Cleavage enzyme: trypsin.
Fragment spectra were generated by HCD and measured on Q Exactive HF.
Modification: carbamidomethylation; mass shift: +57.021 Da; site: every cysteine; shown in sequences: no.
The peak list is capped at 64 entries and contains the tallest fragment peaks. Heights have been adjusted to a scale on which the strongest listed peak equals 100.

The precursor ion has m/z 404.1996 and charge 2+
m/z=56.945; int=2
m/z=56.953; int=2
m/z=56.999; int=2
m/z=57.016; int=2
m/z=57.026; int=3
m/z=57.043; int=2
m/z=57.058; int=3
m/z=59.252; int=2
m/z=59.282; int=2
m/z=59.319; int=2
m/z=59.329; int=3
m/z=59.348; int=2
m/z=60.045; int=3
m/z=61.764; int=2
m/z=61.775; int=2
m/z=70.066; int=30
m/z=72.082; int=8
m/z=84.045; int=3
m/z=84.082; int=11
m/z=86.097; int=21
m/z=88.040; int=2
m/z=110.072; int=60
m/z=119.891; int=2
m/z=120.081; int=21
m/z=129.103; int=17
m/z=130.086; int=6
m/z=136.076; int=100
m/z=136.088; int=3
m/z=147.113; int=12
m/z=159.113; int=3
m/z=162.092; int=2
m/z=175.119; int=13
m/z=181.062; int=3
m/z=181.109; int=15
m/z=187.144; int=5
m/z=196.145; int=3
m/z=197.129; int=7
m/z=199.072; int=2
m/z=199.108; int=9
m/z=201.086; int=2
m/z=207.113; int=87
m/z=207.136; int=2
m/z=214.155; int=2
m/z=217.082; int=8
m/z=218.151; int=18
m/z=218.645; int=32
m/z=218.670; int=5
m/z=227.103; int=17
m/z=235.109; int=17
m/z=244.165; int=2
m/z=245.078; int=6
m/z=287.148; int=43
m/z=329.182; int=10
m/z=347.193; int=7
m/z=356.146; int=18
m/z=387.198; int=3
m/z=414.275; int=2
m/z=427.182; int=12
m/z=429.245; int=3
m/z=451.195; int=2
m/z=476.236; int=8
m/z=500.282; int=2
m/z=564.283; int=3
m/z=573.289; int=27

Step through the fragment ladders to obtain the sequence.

The 2+ precursor at m/z 404.1996 corresponds to a neutral mass of 806.385 Da.

y ladder (C-terminus first), start = water + proton (19.018):
y1 147.113: +128.095 = K
y2 218.151: +71.038 = A
y3 347.193: +129.042 = E
y4 476.236: +129.043 = E
y5 573.289: +97.053 = P
End of the y ladder to MH+: 234.10 = a gap that could be A + Y, or F + S, or H + P

The steps fix [gap 234.10]PEEAK, where a mass stands for residues that they leave open.

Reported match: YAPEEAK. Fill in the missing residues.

YA accounts for the 234.10 gap (calc. 234.100).
Peptide mass: 806.381 Da (calculated).

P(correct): 0.99
Labelled peaks:
m/z 70.066: immonium P
m/z 84.045: immonium E-H2O
m/z 84.082: immonium K-NH3
m/z 129.103: y1-H2O
m/z 130.086: y1-NH3
m/z 136.076: immonium Y
m/z 147.113: y1
m/z 199.108: internal PE-CO
m/z 201.086: internal EA
m/z 207.113: a2
m/z 218.151: y2
m/z 227.103: internal PE
m/z 235.109: b2
m/z 287.148: y5++
m/z 329.182: y3-H2O
m/z 347.193: y3
m/z 356.146: internal PEE
m/z 427.182: internal APEE
m/z 476.236: y4
m/z 573.289: y5